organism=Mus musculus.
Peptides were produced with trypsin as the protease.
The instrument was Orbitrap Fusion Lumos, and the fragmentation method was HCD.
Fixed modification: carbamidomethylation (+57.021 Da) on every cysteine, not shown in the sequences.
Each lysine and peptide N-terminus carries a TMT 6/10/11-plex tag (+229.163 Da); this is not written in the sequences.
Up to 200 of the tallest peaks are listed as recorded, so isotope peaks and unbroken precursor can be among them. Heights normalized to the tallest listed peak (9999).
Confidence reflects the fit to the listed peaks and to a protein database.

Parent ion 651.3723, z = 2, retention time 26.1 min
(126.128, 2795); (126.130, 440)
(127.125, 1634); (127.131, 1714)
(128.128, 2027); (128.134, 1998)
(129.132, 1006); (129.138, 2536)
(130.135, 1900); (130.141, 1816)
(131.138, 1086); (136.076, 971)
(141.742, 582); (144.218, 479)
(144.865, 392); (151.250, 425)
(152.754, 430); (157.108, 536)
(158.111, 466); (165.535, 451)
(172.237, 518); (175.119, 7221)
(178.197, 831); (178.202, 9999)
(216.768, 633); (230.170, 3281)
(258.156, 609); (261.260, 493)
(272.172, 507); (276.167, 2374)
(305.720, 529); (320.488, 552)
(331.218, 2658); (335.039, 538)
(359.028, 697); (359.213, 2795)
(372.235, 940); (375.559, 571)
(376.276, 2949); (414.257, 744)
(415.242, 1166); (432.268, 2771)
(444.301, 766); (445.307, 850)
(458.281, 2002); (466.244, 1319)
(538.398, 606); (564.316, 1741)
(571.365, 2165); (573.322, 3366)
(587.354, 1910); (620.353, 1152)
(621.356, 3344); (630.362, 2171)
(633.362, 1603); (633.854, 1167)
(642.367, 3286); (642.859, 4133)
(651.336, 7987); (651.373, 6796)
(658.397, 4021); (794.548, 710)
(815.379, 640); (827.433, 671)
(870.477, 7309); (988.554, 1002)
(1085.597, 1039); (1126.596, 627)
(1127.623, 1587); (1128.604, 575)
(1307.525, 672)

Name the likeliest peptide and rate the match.
EVISPDTRR
Reliability: 0.99

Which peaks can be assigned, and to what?
175.119 y(1); 331.218 y(2); 432.268 y(3); 359.213 b(1); 458.281 b(2); 571.365 b(3); 658.397 b(4); 870.477 b(6); 1127.623 b(8); 564.316 b(8)^2; 157.108 y(1)-H2O; 414.257 y(3)-H2O; 415.242 y(3)-NH3; 827.433 y(7)-NH3; 642.367 p-H2O^2; 642.859 p-NH3^2; 651.373 p^2; 258.156 internal TR; 230.170 tag ion; 126.128 tag reporter; 126.130 tag reporter; 127.125 tag reporter; 127.131 tag reporter; 128.128 tag reporter; 128.134 tag reporter; 129.132 tag reporter; 129.138 tag reporter; 130.135 tag reporter; 130.141 tag reporter; 131.138 tag reporter

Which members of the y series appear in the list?
y1, y2 and y3.

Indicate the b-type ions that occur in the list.
b1, b2, b3, b4, b6 and b8.